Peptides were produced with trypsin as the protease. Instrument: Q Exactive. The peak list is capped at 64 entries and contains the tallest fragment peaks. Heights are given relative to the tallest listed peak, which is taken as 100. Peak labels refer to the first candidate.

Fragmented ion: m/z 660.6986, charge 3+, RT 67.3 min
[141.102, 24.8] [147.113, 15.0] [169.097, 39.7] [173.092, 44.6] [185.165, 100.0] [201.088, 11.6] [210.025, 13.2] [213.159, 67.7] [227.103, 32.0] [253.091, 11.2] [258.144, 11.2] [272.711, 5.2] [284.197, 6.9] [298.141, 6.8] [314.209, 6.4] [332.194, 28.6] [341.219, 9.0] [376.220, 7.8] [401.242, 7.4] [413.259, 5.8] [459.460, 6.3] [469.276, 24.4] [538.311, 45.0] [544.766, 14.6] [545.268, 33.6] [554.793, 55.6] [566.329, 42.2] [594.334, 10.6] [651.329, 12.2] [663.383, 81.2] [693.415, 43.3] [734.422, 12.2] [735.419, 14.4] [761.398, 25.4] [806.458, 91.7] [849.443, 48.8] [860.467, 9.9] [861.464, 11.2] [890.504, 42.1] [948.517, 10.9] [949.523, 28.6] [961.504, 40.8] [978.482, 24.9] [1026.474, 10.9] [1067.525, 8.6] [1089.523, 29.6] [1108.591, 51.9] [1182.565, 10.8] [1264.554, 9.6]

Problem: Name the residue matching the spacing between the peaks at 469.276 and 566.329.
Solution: The interval measures 97.053 and matches proline (P), residue mass 97.053.

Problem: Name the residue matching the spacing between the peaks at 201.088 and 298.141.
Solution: A residue mass of 97.053, that of proline (P), matches the observed gap of 97.053.

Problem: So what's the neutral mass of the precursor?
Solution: 1979.074 Da. Working: subtract the proton mass 1.00728 from the m/z, then multiply by 3.

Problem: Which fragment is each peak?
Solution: y1 at 147.113, y4 at 469.276, y5 at 566.329, y6 at 663.383, y6++ at 332.194, y7 at 734.422, y8 at 849.443, y9 at 948.517, y13++ at 693.415, y15++ at 806.458, y17++ at 890.504, b2 at 201.088, b3 at 298.141, y2-NH3 at 258.144, a2 at 173.092

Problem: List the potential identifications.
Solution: AEPAPEPVKIVDAPPPPQK
Posterior probability: 0.99

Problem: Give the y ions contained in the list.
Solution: y1, y4, y5, y6, y7, y8, y9, y13, y15 and y17.

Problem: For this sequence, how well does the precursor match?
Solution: Using the theoretical m/z of 660.6982, one obtains an error of +0.6 ppm.

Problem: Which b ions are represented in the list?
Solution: b2 and b3.

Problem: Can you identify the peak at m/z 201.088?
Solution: m/z 201.088 = b2; the first 2 residues (AE), charge 1+.